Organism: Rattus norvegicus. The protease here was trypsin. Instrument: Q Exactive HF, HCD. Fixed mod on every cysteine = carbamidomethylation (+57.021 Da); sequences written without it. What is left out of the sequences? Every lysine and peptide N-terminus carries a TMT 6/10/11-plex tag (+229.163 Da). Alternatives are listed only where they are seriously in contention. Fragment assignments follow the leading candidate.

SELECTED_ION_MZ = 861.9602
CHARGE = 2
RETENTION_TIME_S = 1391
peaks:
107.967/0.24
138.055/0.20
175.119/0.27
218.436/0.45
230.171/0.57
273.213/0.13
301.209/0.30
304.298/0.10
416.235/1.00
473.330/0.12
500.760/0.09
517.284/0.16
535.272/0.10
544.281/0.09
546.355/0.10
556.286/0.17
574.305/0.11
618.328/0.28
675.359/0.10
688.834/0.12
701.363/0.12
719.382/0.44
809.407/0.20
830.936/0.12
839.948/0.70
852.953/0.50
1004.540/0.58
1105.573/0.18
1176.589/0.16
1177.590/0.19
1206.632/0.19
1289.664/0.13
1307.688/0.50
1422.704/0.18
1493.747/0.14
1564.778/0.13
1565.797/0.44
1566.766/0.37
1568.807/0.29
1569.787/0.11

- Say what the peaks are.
  175.119 y1 +R, 1004.540 y10, 1206.632 y12 +TT, 1307.688 y13 +T, 1422.704 y14 +D, 301.209 b1 +A, 416.235 b2 +D, 517.284 b3 +T, 618.328 b4 +T, 719.382 b5 +T, 1105.573 b9, 1176.589 b10 +A, 1289.664 b11 +I, 544.281 y11-H2O^2, 701.363 b5-H2O, 273.213 a1, 852.953 p-H2O^2, 230.171 whole tag, 1177.590 b10 13C

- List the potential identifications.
  ADTTTPTTSAITASR
Assignment confidence: 99%
Alternatives: none

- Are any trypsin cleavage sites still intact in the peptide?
  Count: 0.